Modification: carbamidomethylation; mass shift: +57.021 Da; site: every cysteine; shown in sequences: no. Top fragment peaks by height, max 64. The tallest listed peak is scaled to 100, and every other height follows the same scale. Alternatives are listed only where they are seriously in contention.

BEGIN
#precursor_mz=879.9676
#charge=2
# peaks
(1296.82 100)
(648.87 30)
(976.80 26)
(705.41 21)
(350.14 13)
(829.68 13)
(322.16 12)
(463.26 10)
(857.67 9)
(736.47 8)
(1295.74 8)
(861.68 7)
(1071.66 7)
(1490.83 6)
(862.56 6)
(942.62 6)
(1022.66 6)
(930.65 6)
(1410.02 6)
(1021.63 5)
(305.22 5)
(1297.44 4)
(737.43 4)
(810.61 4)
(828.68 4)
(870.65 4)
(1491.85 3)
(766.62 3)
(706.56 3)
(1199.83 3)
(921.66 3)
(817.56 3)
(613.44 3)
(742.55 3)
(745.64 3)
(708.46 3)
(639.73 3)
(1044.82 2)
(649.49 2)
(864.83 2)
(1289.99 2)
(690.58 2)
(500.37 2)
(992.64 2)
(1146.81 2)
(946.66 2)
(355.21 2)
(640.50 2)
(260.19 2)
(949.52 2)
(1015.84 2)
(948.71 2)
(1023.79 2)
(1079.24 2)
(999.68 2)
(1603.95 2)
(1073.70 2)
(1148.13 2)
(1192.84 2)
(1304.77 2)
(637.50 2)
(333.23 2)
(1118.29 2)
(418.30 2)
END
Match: WYIPQEISELTLTR(+10) - 99%
Chemical formula: C75[13C]6H125N15[15N]4O24
Calculated mass: 1757.9228 Da
Error: -1.2 ppm
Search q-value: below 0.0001
Protein: Uncharacterized protein (NWMN_0079, A0A0H3K5L3)
Protein's organism: Staphylococcus aureus
Precursor neutral mass: 1757.921 Da
Order not fixed by the main ion series: W1-Y2, T11-R14
Peak assignments:
500.37	y4
613.44	y5
742.55	y6
829.68	y7
942.62	y8
1071.66	y9
1199.83	y10
1296.82	y11
648.87	y11^2
1410.02	y12
705.41	y12^2
350.14	b2
463.26	b3
817.56	b6
930.65	b7
1146.81	b9
322.16	a2

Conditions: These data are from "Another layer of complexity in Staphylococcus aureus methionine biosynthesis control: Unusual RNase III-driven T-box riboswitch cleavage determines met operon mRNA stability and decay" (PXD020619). This one is from Staphylococcus aureus subsp. aureus str. Newman. Conditions of this sample: strain: Newman; material: cells; medium: chemically defined medium without methionine; treatment: methionine addition after methionine deprivation; dose: 10 mM methionine. enzyme=trypsin. Expect fragment mass errors of up to 0.5 m/z.